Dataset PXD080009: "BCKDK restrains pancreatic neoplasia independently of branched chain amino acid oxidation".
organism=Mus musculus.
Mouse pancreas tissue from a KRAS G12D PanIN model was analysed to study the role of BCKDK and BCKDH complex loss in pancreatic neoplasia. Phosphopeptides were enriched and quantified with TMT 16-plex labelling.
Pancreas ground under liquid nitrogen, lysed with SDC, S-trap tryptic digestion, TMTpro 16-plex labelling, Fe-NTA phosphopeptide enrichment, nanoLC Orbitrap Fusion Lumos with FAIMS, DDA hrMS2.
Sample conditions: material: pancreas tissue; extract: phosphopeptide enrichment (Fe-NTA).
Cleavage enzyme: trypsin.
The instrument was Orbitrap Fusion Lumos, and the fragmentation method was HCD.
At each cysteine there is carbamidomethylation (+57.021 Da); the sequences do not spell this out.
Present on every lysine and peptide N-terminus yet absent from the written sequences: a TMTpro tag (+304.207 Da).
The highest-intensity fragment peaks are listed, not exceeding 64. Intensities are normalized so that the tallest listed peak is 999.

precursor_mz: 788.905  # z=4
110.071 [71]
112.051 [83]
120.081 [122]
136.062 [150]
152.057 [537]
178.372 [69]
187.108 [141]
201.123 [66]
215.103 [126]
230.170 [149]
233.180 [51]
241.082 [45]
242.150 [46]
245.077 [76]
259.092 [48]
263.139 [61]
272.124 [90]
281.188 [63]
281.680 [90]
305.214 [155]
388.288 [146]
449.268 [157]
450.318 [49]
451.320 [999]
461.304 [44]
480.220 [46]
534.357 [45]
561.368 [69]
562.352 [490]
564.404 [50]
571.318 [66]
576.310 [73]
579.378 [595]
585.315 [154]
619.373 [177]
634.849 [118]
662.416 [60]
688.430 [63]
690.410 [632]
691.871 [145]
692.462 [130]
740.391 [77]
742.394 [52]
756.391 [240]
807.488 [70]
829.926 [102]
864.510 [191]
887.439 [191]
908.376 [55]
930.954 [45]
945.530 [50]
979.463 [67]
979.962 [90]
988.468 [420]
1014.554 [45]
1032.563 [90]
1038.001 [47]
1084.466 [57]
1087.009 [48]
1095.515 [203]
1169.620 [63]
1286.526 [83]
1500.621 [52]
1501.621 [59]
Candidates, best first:
1. GSLQPGTSHVNEFDSDVDVGDLQK: very high
PTMs: only the fixed ones | Monoisotopic mass: 3151.5919 Da | Backbone bonds with an ion: 20 of 23 | Species: Mus musculus
Peak assignments:
110.071 [71] <immonium H>
112.051 [83] <n/a>
120.081 [122] <immonium F>
136.062 [150] <n/a>
152.057 [537] <n/a>
178.372 [69] <n/a>
187.108 [141] <internal-DV-28>
201.123 [66] <internal-SL>
215.103 [126] <internal-DV>
230.170 [149] <n/a>
233.180 [51] <n/a>
241.082 [45] <n/a>
242.150 [46] <internal-LQ>
245.077 [76] <n/a>
259.092 [48] <n/a>
263.139 [61] <n/a>
272.124 [90] <internal-DVG>
281.188 [63] <n/a>
281.680 [90] <y2-17^2>
305.214 [155] <cleaved tag>
388.288 [146] <n/a>
449.268 [157] <b2>
450.318 [49] <n/a>
451.320 [999] <y1>
461.304 [44] <n/a>
480.220 [46] <internal-HVNE>
534.357 [45] <a3>
561.368 [69] <y2-18>
562.352 [490] <b3>
564.404 [50] <n/a>
571.318 [66] <n/a>
576.310 [73] <b9-18^2>
579.378 [595] <y2>
585.315 [154] <b9^2>
619.373 [177] <n/a>
634.849 [118] <b10^2>
662.416 [60] <a4>
688.430 [63] <n/a>
690.410 [632] <b4>
691.871 [145] <b11^2>
692.462 [130] <y3>
740.391 [77] <n/a>
742.394 [52] <n/a>
756.391 [240] <b12^2>
807.488 [70] <y4>
829.926 [102] <b13^2>
864.510 [191] <y5>
887.439 [191] <b14^2>
908.376 [55] <n/a>
930.954 [45] <b15^2>
945.530 [50] <b7>
979.463 [67] <b16-18^2>
979.962 [90] <b16-17^2>
988.468 [420] <b16^2>
1014.554 [45] <b8-18>
1032.563 [90] <b8>
1038.001 [47] <b17^2>
1084.466 [57] <n/a>
1087.009 [48] <b18-17^2>
1095.515 [203] <b18^2>
1169.620 [63] <b9>
1286.526 [83] <n/a>
1500.621 [52] <n/a>
1501.621 [59] <n/a>